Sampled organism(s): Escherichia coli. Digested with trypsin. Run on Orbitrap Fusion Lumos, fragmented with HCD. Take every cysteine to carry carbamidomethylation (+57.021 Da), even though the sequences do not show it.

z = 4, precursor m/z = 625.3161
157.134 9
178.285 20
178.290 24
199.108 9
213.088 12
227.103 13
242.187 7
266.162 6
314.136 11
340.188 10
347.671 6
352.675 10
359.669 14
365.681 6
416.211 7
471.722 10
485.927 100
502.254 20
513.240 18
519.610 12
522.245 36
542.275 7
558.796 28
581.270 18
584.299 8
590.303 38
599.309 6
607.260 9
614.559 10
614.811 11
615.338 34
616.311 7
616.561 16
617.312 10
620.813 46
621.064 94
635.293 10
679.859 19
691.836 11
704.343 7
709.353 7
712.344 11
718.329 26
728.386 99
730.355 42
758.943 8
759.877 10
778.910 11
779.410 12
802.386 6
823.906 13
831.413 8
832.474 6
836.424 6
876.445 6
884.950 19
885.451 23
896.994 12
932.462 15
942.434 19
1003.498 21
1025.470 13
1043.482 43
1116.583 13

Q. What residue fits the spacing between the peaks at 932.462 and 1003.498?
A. A residue mass of 71.037, that of alanine (A), matches the observed gap of 71.036.

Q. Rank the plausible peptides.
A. KHFESTPDTPEIIATIHGEGYR (0.99)

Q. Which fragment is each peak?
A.
  581.270 y5+
  718.329 y6+ +H
  359.669 y6++
  831.413 y7+ +I
  416.211 y7++
  932.462 y8+ +T
  1003.498 y9+ +A
  502.254 y9++
  1116.583 y10+ +I
  558.796 y10++
  615.338 y11++ +I
  679.859 y12++ +E
  728.386 y13++ +P
  485.927 y13+++
  778.910 y14++ +T
  519.610 y14+++
  836.424 y15++ +D
  884.950 y16++ +P
  590.303 y16+++
  266.162 b2+ +KH
  542.275 b4+ +FE
  730.355 b6+ +ST
  365.681 b6++
  942.434 b8+ +PD
  471.722 b8++
  1043.482 b9+ +T
  522.245 b9++
  635.293 b11++ +PE
  691.836 b12++ +I
  876.445 y16-NH3++
  712.344 b6-H2O+
  1025.470 b9-H2O+
  513.240 b9-H2O++
  620.813 parent-H2O++++
  621.064 parent-NH3++++
  199.108 internal TP
  213.088 internal PD
  227.103 internal PE
  314.136 internal TPD
  340.188 internal PEI
  779.410 y14++ isotope
  885.451 y16++ isotope

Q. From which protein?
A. Aerobic respiration control protein ArcA (arcA, P0A9Q3), residues 210 to 231.

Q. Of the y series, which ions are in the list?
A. y5, y6, y7, y8, y9, y10, y11, y12, y13, y14, y15 and y16.